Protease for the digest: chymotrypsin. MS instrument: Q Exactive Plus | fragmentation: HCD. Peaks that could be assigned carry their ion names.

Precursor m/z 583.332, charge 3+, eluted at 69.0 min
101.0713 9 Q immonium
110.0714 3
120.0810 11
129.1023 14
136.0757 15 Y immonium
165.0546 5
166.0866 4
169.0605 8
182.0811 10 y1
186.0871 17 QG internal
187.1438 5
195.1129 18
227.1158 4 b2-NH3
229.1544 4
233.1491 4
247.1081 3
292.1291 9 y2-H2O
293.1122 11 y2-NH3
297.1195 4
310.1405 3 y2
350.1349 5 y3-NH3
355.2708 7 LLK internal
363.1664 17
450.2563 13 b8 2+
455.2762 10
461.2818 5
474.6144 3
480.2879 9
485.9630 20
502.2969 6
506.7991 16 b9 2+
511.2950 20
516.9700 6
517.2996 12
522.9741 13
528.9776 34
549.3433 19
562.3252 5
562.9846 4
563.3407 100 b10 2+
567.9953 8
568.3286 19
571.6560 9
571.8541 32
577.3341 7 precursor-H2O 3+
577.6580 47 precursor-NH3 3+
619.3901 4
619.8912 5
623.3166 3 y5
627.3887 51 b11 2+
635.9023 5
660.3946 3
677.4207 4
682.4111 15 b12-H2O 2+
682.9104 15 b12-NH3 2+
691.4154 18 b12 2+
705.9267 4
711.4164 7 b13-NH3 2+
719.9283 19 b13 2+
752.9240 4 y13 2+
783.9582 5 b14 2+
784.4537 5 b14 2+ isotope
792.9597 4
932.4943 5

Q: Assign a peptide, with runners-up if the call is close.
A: SRGVRLTELLKQGQY
Assignment confidence: 0.99